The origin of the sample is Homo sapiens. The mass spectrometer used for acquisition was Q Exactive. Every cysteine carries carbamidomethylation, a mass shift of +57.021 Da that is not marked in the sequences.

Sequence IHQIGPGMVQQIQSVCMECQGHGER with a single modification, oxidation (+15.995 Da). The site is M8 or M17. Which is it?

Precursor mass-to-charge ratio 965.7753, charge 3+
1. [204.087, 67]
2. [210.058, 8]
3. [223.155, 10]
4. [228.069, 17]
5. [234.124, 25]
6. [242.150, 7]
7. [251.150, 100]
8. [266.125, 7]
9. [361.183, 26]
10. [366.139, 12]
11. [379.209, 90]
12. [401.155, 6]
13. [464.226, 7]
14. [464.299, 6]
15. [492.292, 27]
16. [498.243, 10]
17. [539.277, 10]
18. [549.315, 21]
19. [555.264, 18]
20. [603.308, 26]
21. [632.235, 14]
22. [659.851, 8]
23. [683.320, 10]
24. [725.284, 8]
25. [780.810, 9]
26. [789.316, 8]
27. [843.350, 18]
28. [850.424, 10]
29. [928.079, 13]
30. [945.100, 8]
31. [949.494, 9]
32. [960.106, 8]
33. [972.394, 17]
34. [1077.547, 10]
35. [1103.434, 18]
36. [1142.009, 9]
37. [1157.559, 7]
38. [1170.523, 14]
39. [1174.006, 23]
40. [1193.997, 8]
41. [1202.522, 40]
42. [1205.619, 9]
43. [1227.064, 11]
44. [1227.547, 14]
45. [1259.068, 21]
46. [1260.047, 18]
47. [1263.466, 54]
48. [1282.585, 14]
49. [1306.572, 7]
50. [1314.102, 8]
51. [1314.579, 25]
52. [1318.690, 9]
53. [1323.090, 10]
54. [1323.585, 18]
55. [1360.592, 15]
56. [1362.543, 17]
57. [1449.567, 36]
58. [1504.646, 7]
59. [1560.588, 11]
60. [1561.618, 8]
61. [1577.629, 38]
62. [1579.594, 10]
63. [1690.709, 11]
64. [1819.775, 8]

The modification is located at M8, i.e. IHQIGPGM(+15.99)VQQIQSVCMECQGHGER. The modification must be on M8, not on M17, to fit y10 at 1263.466, y12 at 1449.567 and y13 at 1577.629.

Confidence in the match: 99%
Fragment matches: 223.155 [a2]; 242.150 [int(QI)]; 251.150 [b2]; 266.125 [int(HQ)]; 361.183 [y3]; 379.209 [b3]; 464.299 [a4]; 492.292 [b4]; 498.243 [y4]; 539.277 [b10++]; 549.315 [b5]; 555.264 [y5]; 603.308 [b11++]; 632.235 [y10++]; 659.851 [b12++]; 683.320 [y6]; 725.284 [y12++]; 780.810 [y13-NH3++]; 789.316 [y13++]; 843.350 [y7]; 850.424 [b8]; 928.079 [y24+++]; 949.494 [b9]; 960.106 [precursor-NH3+++]; 972.394 [y8]; 1077.547 [b10]; 1103.434 [y9]; 1142.009 [y20-CH4SO++]; 1170.523 [y21-CH4SO++]; 1174.006 [y20++]; 1193.997 [y21-NH3++]; 1202.522 [y21++]; 1205.619 [b11]; 1227.064 [y22-CH4SO++]; 1227.547 [y22-CH4SO++ 13C]; 1259.068 [y22++]; 1263.466 [y10]; 1314.579 [y23-NH3++]; 1318.690 [b12]; 1323.090 [y23++]; 1323.585 [y23++ 13C]; 1362.543 [y11]; 1449.567 [y12]; 1560.588 [y13-NH3]; 1577.629 [y13]; 1690.709 [y14]